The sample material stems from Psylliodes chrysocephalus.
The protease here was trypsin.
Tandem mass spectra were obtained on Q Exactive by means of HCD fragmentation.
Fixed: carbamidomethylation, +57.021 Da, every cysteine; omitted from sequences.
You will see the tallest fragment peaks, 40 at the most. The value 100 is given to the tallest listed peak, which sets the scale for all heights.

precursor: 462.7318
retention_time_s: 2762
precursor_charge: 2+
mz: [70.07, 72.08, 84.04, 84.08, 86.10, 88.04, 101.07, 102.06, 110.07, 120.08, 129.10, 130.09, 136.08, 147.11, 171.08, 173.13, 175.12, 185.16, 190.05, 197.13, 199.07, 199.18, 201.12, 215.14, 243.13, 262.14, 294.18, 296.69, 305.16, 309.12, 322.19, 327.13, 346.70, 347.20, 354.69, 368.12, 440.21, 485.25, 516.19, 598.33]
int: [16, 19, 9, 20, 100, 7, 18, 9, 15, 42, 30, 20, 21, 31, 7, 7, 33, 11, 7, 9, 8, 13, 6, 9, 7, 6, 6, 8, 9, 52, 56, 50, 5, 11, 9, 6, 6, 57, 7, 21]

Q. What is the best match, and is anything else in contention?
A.
- [Gln->pyro-Glu]-QSQLYFR (prob. 99%)

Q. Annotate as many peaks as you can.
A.
84.04: a1
86.10: L/I immonium
101.07: Q immonium
120.08: F immonium
136.08: Y immonium
171.08: a2
175.12: y1
199.07: b2
305.16: y2-NH3
309.12: b3-H2O
322.19: y2
327.13: b3
440.21: b4
485.25: y3
598.33: y4

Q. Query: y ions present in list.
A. y1, y2, y3 and y4.

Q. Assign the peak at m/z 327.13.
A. Assignment for m/z 327.13: b3, i.e. the first 3 residues (QSQ), charge 1+.

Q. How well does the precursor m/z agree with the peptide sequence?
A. From the calculated m/z, 462.7323, an error of -1.2 ppm follows.

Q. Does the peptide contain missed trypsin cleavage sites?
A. Zero missed sites.